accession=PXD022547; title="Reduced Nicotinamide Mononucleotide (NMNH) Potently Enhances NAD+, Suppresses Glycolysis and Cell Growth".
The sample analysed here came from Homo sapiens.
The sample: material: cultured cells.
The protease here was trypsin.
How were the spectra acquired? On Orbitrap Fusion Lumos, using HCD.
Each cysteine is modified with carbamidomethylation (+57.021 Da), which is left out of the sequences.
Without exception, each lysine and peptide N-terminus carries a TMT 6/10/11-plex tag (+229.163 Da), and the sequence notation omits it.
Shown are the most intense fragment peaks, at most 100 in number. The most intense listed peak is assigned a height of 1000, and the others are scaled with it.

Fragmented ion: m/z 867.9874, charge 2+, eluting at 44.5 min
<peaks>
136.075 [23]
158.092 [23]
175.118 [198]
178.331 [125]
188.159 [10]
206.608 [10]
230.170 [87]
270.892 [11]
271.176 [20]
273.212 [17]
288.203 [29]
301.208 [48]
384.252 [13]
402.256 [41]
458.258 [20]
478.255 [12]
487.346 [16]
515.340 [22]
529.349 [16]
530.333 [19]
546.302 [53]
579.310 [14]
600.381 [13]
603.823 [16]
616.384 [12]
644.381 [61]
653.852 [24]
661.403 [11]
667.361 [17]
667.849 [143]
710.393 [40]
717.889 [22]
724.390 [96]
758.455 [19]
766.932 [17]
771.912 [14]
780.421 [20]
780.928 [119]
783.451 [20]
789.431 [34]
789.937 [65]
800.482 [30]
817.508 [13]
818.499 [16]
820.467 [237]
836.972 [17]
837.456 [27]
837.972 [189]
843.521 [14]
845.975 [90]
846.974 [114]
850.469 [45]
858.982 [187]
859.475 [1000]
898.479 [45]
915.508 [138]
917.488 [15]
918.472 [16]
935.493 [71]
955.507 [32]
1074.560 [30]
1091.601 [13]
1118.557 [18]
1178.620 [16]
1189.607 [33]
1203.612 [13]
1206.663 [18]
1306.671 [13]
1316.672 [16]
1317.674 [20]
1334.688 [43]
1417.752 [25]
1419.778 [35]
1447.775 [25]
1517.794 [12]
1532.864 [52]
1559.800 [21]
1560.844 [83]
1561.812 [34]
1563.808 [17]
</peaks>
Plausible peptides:
#1 ATIERDGYAQILR - 99%
Molecular formula: C73[13C]4H128N21[15N]O23; Monoisotopic mass: 1733.9627 Da; Explained intensity: 75%; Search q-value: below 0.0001; Protein: Aconitate hydratase, mitochondrial (ACO2, Q99798); Location: 425-437; Protein's organism: Homo sapiens; Residues whose order the peaks leave open: G7-Y8
Marked peaks:
136.075  imm. Y
158.092  y1-NH3
175.118  y1
230.170  whole tag
271.176  y2-NH3
273.212  a1
288.203  y2
301.208  b1
402.256  b2
458.258  b6^2
478.255  b7-NH3^2
487.346  a3
515.340  b3
529.349  y4
546.302  y9^2
600.381  y5
603.823  b9^2
616.384  a4
644.381  b4
667.361  y11^2
667.849  b10^2
717.889  y12^2
724.390  b11^2
780.928  b12^2
783.451  b5-NH3
800.482  b5
820.467  y7
858.982  prec-H2O^2
859.475  prec-NH3^2
898.479  b6-NH3
915.508  b6
917.488  y8-H2O
918.472  y8-NH3
935.493  y8
955.507  b7-NH3
1074.560  y9-NH3
1091.601  y9
1118.557  b8-NH3
1189.607  b9-NH3
1203.612  y10-NH3
1316.672  b10-H2O
1317.674  b10-NH3
1334.688  b10
1417.752  y12-NH3
1419.778  a11
1447.775  b11
1532.864  a12
1560.844  b12